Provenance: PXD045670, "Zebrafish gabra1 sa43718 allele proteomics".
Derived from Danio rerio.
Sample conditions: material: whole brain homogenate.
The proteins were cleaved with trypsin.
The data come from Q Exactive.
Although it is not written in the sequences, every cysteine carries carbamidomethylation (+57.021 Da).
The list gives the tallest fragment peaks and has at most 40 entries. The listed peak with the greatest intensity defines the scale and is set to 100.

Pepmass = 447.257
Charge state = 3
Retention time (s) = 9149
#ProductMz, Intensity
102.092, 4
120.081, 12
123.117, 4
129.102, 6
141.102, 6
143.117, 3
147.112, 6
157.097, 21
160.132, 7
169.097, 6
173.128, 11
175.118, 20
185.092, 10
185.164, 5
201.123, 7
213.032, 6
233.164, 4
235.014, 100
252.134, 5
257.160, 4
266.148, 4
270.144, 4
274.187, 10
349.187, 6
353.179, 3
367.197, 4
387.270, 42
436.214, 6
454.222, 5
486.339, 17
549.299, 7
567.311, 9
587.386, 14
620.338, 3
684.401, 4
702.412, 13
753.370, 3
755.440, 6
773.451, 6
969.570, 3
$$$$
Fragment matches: y_1 +R 175.118, y_2 +V 274.187, y_3 +L 387.270, y_4 +V 486.339, y_5 +T 587.386, y_6 +D 702.412, y_7 +A 773.451, b_2 +SP 185.092, b_4 +PA 353.179, b_6 +TL 567.311, b_8 +AD 753.370, y_2-NH3 257.160, y_6-H2O 684.401, y_7-H2O 755.440, y_9-H2O 969.570, b_5-H2O 436.214, b_6-H2O 549.299, b_7-H2O 620.338, a_2 157.097, int(PA-CO) 141.102, int(PA) 169.097, int(TV-CO) 173.128, int(TV) 201.123, int(PAT-H2O) 252.134, int(PPA) 266.148, int(PAT) 270.144, int(PPAT) 367.197
What it could be:
1. SPPATLADTVLVR | firm, 99%
PTMs: none
Formula: C59H102N16O19
Monoisotopic mass: 1338.7507 Da
Share of listed intensity explained: 60%
Backbone bonds with an ion: 9 of 12
Source protein: Myosin-binding protein H (mybphb, A6H8Q3)
Protein positions: 201-213
Measured neutral mass: 1338.749 Da
Order not shown by the fragments: S1-P2, P3-A4, T5-L6